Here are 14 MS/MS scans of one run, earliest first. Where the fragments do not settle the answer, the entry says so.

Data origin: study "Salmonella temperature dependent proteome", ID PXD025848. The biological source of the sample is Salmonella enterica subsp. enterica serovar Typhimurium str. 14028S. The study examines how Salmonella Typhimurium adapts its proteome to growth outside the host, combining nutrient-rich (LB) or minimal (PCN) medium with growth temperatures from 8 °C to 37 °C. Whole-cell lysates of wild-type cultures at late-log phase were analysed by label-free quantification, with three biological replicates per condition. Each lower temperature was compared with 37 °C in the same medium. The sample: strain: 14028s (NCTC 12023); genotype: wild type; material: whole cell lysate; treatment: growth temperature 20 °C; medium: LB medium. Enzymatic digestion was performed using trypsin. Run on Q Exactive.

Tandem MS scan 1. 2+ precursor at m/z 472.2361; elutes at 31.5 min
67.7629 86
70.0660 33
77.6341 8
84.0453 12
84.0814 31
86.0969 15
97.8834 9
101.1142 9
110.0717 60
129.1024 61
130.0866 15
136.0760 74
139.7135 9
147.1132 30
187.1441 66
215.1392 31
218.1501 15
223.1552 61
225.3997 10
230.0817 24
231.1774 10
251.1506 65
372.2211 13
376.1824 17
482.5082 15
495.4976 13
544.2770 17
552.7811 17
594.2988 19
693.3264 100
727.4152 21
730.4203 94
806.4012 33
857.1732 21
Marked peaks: 70.0660 = P immonium, 84.0814 = K-NH3 immonium, 86.0969 = L/I immonium, 110.0717 = H immonium, 129.1024 = y1-H2O, 130.0866 = y1-NH3, 136.0760 = Y immonium, 147.1132 = y1, 223.1552 = a2, 251.1506 = b2, 376.1824 = y3, 693.3264 = y6, 806.4012 = y7
Candidate: HLGPYNDK
Estimated probability: 70%

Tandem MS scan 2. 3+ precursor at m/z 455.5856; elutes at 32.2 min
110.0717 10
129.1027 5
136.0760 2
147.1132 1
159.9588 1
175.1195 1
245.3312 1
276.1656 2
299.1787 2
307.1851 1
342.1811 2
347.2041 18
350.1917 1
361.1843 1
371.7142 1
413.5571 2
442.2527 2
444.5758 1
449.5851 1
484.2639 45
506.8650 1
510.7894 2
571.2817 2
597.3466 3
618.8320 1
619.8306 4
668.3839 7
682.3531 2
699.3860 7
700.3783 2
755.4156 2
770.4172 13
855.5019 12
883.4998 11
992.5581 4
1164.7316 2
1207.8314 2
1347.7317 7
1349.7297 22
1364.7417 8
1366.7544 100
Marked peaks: nothing assigned
Candidate: not identified
Part of the spectrum fits: KARVEDALHATR (3+, m/z 456.26): 175.1195 = y1, 276.1656 = y2, 347.2041 = y3, 484.2639 = y4, 597.3466 = y5, 668.3839 = y6, 770.4172 = b7, 883.4998 = b8

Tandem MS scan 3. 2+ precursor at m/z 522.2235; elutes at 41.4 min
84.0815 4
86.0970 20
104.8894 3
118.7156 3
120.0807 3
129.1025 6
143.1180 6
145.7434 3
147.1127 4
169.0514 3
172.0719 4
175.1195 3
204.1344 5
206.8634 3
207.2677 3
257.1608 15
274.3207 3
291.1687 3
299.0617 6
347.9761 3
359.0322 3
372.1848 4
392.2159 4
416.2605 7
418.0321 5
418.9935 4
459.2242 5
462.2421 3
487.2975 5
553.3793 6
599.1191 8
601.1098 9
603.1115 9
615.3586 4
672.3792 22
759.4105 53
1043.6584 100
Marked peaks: nothing assigned
Candidate: not identified

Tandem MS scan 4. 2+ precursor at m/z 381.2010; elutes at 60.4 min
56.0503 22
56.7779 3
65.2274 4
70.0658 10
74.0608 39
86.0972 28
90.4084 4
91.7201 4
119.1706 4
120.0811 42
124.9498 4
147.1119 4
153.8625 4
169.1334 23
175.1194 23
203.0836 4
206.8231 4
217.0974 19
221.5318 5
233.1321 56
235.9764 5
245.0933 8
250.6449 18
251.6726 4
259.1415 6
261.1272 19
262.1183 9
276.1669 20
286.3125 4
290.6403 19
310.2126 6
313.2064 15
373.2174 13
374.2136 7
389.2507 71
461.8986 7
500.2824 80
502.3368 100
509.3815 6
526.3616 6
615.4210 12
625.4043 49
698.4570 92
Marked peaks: nothing assigned
Candidate: unknown

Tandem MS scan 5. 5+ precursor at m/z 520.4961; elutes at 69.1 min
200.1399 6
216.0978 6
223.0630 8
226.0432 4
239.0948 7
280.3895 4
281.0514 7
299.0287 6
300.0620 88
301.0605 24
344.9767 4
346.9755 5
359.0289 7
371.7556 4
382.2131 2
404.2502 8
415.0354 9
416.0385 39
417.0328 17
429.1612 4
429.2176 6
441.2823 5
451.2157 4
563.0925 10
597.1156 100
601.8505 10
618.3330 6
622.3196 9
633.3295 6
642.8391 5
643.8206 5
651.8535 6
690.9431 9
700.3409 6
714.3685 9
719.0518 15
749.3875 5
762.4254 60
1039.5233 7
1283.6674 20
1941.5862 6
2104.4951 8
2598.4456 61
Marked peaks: nothing assigned
Candidate: unknown

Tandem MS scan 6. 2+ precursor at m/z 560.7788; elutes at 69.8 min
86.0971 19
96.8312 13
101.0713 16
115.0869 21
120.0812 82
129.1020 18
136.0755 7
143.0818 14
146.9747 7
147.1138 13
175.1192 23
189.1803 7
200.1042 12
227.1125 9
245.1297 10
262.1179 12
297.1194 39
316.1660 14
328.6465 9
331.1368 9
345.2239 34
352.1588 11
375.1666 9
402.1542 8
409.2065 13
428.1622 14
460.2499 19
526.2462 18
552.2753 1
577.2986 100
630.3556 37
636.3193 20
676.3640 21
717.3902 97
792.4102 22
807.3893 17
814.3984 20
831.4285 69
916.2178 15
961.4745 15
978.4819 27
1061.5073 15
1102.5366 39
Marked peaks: nothing assigned
Candidate: not identified
Part of the spectrum fits: AAFNSAVDAVR (2+, m/z 560.79): 143.0818 = b2, 175.1192 = y1, 345.2239 = y3, 460.2499 = y4, 630.3556 = y6, 717.3902 = y7, 831.4285 = y8

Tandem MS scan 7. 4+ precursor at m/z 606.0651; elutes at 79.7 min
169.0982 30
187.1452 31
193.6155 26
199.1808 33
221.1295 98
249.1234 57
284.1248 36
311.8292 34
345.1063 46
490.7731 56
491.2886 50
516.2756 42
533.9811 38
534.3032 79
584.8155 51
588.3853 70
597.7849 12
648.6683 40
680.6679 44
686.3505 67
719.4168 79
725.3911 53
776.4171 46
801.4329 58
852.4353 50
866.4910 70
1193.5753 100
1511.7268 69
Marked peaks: nothing assigned
Candidate: no peptide assigned

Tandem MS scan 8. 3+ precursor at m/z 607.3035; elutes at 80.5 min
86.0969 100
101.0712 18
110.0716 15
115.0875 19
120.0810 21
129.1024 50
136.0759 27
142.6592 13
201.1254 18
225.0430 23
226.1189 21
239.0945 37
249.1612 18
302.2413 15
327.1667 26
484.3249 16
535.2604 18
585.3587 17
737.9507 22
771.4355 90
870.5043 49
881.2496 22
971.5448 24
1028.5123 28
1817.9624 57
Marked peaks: nothing assigned
Candidate: not identified

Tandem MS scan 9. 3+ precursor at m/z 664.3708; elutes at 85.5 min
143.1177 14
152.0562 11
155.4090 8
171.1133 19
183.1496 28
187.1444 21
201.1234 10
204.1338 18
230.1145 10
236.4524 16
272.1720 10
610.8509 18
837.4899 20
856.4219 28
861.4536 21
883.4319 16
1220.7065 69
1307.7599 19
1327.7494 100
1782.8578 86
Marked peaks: 143.1177 = a2, 171.1133 = b2, 204.1338 = y2, 230.1145 = internal TGA, 610.8509 = y12++, 861.4536 = y18++, 1220.7065 = y12
Candidate: VAVTGAGQSPALDVTVHAIGK
Estimated probability: 60%

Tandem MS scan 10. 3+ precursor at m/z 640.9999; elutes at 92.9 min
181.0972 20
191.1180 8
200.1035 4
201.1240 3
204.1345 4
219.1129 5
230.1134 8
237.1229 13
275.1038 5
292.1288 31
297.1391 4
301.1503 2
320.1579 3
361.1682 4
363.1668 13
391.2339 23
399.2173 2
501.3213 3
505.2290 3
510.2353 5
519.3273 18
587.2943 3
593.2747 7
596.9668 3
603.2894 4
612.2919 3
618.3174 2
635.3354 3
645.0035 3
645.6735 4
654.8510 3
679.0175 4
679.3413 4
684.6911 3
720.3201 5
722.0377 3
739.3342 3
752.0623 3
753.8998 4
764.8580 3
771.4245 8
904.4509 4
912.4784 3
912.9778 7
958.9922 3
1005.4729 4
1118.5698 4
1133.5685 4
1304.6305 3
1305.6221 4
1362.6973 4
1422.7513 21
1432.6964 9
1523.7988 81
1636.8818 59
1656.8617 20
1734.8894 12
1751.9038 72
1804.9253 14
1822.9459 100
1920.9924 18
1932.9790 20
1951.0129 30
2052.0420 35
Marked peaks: 204.1345 = y2, 237.1229 = a2, 301.1503 = y3-H2O, 505.2290 = y5, 587.2943 = b10-NH3++, 618.3174 = y6, 635.3354 = precursor-NH3+++, 771.4245 = y14++, 1656.8617 = y15, 1920.9924 = precursor
Candidate: TYDGIHRISFLIDADGK
Estimated probability: 50%
Apparently also in the isolation window: YQAFTQADLTNLRNAGYDKPFK (4+, m/z 641.08): 292.1288 = b2, 363.1668 = b3, 391.2339 = y3, 510.2353 = b4, 519.3273 = y4, 1422.7513 = y12, 1523.7988 = y13, 1636.8818 = y14, 1751.9038 = y15, 1822.9459 = y16, 1951.0129 = y17, 2052.0420 = y18

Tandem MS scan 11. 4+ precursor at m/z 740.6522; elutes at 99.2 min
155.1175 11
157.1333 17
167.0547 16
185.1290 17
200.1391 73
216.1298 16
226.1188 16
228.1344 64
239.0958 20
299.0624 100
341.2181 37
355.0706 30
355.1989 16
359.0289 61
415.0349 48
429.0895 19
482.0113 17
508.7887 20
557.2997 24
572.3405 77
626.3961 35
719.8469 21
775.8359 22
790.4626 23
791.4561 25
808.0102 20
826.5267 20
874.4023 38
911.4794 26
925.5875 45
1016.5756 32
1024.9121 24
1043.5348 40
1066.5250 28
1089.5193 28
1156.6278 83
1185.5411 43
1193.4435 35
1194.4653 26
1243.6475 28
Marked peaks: nothing assigned
Candidate: unidentified

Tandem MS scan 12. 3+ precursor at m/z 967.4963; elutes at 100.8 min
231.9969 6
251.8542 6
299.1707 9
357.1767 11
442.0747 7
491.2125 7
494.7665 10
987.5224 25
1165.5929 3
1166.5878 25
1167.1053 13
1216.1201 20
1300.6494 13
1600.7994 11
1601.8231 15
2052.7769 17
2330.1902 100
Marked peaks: 357.1767 = b3, 987.5224 = y9, 1165.5929 = y21++, 1216.1201 = y22++, 1300.6494 = y12, 2330.1902 = y21
Candidate: LENITPVQSRVEAYPSEPPFDGVISR
Estimated probability: 30%
Other candidates: LENLTPVQSRVEAYPSEPPFDGVISR - 30%

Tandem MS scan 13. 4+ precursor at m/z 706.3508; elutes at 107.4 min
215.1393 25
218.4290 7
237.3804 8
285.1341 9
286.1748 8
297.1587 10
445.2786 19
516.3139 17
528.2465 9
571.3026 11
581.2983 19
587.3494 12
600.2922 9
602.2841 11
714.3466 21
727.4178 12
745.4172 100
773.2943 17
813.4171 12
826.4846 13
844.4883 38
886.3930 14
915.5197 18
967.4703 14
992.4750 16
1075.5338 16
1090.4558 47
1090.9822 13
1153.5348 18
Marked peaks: nothing assigned
Candidate: no peptide assigned
Part of the spectrum fits: SGETEDATIADLAVGTAAGQIK (3+, m/z 706.69): 445.2786 = y4, 516.3139 = y5, 587.3494 = y6, 745.4172 = y8, 844.4883 = y9, 915.5197 = y10, 1090.4558 = b11

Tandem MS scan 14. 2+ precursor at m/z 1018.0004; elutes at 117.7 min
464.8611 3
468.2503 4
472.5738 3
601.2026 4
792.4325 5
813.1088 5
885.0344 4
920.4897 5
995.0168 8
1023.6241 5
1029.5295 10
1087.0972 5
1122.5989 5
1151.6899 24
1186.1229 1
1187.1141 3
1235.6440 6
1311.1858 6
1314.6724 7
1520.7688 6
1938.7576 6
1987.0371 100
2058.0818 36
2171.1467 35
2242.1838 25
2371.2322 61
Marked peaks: nothing assigned
Candidate: unknown